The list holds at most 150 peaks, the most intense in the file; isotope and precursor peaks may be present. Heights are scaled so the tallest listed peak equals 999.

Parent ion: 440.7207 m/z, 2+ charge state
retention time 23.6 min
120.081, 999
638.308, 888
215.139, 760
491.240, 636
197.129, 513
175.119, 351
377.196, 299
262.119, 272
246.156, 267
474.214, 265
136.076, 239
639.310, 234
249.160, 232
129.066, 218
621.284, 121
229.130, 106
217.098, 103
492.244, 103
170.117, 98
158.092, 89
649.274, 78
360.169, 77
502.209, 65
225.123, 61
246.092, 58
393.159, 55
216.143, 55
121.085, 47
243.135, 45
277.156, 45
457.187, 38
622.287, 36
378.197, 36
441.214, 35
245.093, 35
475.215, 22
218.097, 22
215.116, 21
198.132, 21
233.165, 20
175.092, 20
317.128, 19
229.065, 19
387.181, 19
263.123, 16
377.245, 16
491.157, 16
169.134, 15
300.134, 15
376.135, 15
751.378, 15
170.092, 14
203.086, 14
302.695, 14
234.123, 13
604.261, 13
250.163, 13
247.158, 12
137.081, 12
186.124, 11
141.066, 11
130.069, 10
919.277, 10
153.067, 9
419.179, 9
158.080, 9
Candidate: EIFNMAR (confidence 99%)
Chemical formula: C38H61N11O11S; Calculated mass: 879.4273 Da; Mass error: -0.5 ppm; Explained intensity: 75%; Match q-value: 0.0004; Protein: Apolipoprotein B-100 (APOB, P04114); Protein's organism: Homo sapiens; Precursor neutral mass: 879.427 Da
Assigned peaks: 120.081 Imm-F, 638.308 y5, 215.139 a2, 491.240 y4, 175.119 y1, 377.196 y3, 262.119 internal FN, 246.156 y2, 474.214 y4-NH3, 639.310 y5 iso1, 621.284 y5-NH3, 229.130 y2-NH3, 492.244 y4 iso1, 158.092 y1-NH3, 360.169 y3-NH3, 225.123 b2-H2O, 246.092 internal NM, 393.159 internal FNM, 216.143 a2 iso1, 121.085 Imm-F iso1, 243.135 b2, 622.287 y5-NH3 iso1, 378.197 y3 iso1, 475.215 y4-NH3 iso1, 218.097 internal NM-CO, 175.092 internal MA-CO, 317.128 internal NMA, 263.123 internal FN iso1, 203.086 internal MA, 234.123 internal FN-CO, 247.158 y2 iso1

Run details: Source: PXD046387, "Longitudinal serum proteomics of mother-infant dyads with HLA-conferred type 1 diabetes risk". Sample from Homo sapiens. Sample details: material: serum; clinical group: HLA-conferred type 1 diabetes risk. Protein digestion was performed with trypsin. Note that the data were acquired on Q Exactive HF with HCD fragmentation.